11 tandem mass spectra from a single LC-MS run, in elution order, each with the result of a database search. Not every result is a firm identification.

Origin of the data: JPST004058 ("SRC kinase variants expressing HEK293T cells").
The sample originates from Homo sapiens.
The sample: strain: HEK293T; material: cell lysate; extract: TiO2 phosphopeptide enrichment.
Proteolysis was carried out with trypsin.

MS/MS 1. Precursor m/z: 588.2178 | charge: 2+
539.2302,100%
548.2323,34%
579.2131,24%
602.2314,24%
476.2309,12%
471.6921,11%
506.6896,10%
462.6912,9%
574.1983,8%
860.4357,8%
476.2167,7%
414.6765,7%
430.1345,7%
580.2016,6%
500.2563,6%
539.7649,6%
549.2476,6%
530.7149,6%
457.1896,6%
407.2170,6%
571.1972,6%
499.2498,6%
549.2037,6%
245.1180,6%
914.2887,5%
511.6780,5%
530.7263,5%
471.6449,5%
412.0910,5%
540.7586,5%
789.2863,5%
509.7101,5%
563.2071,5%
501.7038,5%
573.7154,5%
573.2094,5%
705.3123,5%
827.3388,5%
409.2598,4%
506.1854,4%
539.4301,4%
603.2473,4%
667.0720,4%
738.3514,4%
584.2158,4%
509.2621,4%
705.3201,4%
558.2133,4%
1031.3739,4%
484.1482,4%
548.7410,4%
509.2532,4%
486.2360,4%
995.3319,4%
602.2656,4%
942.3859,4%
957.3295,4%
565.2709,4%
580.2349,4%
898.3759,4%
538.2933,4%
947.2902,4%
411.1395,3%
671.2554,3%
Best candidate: YSRS[Phospho]PY[Phospho]SR
Assignment confidence: fair, 80%
Also possible: YS[Phospho]RSPY[Phospho]SR, speculative, 5%; something else, speculative, 15%
Positional isomers that this scan does not fully resolve.
Peak assignments (top candidate):
- 602.2314: y_4
- 506.6896: y_7++
- 574.1983: b_4
- 671.2554: b_5
- 914.2887: b_6
- 584.2158: y_4-H2O
- 995.3319: y_7-NH3
- 476.2309: b_4-H3PO4
- 539.2302: p-H3PO4++
- 579.2131: p-H2O++
- 411.1395: internal-SRS[Phospho]

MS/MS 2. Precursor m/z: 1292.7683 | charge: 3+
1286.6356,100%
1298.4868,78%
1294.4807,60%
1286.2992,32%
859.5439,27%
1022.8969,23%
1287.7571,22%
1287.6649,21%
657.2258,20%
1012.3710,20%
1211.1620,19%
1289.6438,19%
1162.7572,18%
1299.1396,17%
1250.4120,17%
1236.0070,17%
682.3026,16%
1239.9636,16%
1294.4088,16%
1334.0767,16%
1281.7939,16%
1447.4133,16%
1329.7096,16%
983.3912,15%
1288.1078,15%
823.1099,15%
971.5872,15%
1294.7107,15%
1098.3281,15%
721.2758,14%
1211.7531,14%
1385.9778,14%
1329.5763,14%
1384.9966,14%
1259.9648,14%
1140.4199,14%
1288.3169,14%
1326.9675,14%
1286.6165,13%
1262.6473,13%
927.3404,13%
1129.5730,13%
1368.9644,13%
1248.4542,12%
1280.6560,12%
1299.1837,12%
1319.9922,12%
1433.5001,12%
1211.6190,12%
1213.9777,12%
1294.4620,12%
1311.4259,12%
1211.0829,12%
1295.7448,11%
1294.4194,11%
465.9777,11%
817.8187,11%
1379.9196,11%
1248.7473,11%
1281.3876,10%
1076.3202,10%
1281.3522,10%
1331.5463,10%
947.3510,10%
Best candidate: no reliable match

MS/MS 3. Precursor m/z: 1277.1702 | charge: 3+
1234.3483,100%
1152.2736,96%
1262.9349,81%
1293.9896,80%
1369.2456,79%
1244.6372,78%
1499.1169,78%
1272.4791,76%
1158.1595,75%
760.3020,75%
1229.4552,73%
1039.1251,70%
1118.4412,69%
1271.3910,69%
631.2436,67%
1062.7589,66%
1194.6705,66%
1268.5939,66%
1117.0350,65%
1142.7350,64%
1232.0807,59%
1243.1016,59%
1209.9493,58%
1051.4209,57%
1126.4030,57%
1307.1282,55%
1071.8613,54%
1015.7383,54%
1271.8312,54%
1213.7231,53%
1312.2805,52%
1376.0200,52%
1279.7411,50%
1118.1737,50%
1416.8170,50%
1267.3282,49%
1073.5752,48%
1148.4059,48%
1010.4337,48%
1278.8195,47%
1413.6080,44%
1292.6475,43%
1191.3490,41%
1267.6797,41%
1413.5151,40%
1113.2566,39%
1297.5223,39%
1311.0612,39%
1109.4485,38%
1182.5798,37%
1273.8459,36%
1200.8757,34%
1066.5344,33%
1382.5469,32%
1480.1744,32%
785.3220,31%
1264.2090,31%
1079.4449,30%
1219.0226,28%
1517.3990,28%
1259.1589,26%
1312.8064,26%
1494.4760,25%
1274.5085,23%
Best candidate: not identified

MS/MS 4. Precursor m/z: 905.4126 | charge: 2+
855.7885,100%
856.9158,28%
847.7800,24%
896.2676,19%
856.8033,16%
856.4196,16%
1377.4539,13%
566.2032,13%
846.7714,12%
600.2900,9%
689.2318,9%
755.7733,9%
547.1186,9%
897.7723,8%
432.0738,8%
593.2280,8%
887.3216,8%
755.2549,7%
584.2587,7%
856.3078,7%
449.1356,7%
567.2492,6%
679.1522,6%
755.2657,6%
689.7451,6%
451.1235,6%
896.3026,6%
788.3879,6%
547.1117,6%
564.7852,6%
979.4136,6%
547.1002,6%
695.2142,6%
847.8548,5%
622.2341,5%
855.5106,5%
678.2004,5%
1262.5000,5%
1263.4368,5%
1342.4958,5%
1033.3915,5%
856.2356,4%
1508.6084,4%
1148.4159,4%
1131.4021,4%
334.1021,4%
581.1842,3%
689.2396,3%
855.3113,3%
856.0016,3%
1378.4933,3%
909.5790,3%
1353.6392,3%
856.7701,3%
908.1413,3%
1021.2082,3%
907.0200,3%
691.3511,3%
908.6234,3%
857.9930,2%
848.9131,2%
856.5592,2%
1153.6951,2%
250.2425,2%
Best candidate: unassigned

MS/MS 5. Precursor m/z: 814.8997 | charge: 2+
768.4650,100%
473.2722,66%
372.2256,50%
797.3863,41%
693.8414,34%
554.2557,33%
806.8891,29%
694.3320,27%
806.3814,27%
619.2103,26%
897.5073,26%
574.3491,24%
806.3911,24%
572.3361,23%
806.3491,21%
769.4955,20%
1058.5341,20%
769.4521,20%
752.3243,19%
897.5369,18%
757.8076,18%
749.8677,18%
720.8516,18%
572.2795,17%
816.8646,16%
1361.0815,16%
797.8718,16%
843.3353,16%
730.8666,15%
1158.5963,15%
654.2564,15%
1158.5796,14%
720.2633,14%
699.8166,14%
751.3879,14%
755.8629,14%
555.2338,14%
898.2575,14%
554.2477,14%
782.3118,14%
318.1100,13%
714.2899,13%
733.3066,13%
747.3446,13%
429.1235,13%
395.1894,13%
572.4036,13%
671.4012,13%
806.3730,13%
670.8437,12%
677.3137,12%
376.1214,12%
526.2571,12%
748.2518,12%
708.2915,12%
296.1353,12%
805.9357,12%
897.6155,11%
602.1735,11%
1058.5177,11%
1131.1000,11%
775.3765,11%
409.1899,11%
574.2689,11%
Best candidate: ELNNTC[Carbamidomethyl]EPVVTQPK
Assignment confidence: good, 90%
Calculated mass: 1627.7876 Da
Peak assignments:
- 372.2256: y_3
- 473.2722: y_4
- 572.3361: y_5
- 671.4012: y_6
- 768.4650: y_7
- 897.5073: y_8
- 1158.5796: y_10
- 693.8414: y_12++
- 554.2557: b_5-H2O
- 555.2338: b_5-NH3
- 714.2899: b_6-H2O
- 843.3353: b_7-H2O
- 806.3911: p-NH3++
- 806.8891: p-NH3++ isotope

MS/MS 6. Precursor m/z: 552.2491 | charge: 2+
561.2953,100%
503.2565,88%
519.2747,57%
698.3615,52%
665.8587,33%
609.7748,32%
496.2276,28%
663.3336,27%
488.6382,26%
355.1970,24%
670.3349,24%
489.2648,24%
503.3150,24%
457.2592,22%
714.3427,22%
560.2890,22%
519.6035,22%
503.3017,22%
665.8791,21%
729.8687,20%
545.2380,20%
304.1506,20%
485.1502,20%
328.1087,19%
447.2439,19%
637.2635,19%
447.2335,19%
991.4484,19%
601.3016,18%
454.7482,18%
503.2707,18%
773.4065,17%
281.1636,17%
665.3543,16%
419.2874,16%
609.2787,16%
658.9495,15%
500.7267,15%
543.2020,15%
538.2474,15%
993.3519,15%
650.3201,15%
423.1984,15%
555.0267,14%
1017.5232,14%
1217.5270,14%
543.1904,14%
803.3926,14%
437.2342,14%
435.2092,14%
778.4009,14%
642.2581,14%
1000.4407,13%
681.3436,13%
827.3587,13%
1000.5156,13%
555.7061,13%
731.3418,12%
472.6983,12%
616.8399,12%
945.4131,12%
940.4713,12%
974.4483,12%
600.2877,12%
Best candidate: no reliable match

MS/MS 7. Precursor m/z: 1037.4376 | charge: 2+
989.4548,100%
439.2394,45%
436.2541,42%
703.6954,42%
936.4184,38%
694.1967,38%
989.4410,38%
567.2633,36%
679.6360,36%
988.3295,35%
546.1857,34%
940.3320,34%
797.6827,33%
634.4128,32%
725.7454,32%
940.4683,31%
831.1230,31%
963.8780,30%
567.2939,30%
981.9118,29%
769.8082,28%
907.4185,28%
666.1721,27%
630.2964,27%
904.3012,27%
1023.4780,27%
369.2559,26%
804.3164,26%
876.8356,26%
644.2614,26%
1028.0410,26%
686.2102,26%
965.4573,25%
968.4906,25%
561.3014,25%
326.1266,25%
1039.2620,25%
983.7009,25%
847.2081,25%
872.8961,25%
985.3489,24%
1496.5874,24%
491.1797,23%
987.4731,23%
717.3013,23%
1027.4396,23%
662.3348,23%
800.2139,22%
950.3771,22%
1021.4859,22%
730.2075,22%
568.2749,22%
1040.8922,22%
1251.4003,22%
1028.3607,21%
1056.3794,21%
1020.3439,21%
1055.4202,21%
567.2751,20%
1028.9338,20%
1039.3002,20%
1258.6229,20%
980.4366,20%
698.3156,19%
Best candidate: unknown

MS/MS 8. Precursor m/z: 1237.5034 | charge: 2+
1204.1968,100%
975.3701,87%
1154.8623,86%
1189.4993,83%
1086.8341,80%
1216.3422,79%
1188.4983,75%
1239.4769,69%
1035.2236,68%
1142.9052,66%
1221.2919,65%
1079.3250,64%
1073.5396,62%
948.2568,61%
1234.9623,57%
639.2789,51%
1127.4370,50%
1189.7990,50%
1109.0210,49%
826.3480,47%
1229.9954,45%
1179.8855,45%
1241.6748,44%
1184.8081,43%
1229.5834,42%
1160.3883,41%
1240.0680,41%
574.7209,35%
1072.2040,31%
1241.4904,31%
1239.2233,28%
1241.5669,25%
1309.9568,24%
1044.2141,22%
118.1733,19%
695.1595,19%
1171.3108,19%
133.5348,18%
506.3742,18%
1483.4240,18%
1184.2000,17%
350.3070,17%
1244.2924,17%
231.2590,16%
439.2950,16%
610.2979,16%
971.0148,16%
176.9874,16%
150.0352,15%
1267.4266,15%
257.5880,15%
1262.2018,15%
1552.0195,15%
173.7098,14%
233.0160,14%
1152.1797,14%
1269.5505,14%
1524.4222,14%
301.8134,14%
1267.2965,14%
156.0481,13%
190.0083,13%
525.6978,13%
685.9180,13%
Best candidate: no reliable match

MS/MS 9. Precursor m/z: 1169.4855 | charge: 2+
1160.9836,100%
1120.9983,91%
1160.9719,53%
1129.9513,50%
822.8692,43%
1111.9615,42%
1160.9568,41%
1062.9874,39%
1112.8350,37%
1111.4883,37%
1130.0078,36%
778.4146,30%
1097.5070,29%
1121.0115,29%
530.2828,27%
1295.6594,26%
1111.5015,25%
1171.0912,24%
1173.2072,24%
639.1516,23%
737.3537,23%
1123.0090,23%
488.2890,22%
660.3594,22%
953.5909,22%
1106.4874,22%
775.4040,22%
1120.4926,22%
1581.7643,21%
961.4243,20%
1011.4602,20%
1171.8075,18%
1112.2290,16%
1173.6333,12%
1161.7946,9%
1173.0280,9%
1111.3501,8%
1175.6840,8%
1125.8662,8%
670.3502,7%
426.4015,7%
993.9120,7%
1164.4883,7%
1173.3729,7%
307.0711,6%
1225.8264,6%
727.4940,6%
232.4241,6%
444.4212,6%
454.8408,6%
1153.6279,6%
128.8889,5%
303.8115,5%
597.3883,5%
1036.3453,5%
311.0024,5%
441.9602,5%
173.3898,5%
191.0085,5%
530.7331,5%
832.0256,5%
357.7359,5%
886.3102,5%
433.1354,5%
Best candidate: DTTVISHS[Phospho]PNTSY[Phospho]DTALEAR
Assignment confidence: tentative, 45%
Also possible: DTTVIS[Phospho]HS[Phospho]PNTSYDTALEAR, speculative, 15%; DTTVISHS[Phospho]PNTS[Phospho]YDTALEAR, speculative, 15%; DTTVISHS[Phospho]PNT[Phospho]SYDTALEAR, speculative, 5%; something else, speculative, 20%
Positional isomers that this scan does not fully resolve.
Peak assignments (top candidate):
- 488.2890: y_4
- 660.3594: y_6
- 775.4040: y_7
- 1111.9615: y_19++
- 530.2828: b_5
- 1062.9874: y_19-H3PO4++
- 1120.4926: p-H3PO4++
- 1160.9719: p-NH3++

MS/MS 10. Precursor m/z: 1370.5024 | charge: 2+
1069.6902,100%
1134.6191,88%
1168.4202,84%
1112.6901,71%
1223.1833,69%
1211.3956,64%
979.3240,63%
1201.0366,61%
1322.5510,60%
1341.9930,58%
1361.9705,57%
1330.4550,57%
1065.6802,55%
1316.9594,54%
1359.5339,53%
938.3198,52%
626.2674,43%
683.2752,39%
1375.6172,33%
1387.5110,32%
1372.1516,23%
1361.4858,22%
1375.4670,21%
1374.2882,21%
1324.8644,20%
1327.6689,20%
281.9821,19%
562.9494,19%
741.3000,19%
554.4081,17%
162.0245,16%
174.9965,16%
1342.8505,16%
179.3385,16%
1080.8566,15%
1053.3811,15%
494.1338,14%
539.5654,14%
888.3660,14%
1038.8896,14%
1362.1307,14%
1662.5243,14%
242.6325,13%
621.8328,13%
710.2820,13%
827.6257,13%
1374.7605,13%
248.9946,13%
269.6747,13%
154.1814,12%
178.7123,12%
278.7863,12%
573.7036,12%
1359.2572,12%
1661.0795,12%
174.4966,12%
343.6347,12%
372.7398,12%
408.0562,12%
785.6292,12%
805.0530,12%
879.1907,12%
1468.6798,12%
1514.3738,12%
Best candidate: GAYGGGYGGYDDYGGYNDGY[Phospho]GFGSDR
Assignment confidence: speculative, 30%
Also possible: GAYGGGYGGYDDYGGYNDGYGFGS[Phospho]DR, speculative, 25%; something else, tentative, 45%
Positional isomers that this scan does not fully resolve.
Peak assignments (top candidate):
- 1053.3811: y_9
- 1330.4550: y_11
- 1387.5110: y_12
- 1341.9930: y_25++
- 626.2674: b_7
- 683.2752: b_8
- 1361.4858: p-H2O++
- 1361.9705: p-NH3++

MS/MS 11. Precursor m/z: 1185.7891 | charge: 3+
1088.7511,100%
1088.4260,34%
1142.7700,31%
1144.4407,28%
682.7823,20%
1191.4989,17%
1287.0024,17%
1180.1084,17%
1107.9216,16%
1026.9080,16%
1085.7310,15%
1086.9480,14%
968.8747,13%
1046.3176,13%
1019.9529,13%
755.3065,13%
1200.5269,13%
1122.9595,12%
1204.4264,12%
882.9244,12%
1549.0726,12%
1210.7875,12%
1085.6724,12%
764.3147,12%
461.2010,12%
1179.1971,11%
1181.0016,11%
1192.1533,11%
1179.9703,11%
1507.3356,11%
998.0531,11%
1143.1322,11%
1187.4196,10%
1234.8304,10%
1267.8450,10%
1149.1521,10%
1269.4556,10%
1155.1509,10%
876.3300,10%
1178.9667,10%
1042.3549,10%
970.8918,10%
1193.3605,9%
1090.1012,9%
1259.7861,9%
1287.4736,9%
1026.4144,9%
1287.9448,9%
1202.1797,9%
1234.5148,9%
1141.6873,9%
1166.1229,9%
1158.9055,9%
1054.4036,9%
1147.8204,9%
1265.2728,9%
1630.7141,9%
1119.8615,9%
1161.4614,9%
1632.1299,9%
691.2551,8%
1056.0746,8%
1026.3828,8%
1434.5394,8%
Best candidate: [Acetyl]-SYPADDYESEAAYDPYAYPSDY[Phospho]DMHTGDPK
Assignment confidence: tentative, 40%
Also possible: [Acetyl]-SYPADDYESEAAYDPYAY[Phospho]PSDYDMHTGDPK, speculative, 30%; [Acetyl]-SYPADDYESEAAYDPY[Phospho]AYPSDYDMHTGDPK, speculative, 20%
Positional isomers that this scan does not fully resolve.
Peak assignments (top candidate):
- 968.8747: y_16++
- 1026.3828: y_17++
- 1107.9216: y_18++
- 1178.9667: y_20++
- 1287.0024: y_22++
- 1632.1299: y_28++
- 1142.7700: y_29+++
- 461.2010: b_4
- 691.2551: b_6
- 1180.1084: p-NH3+++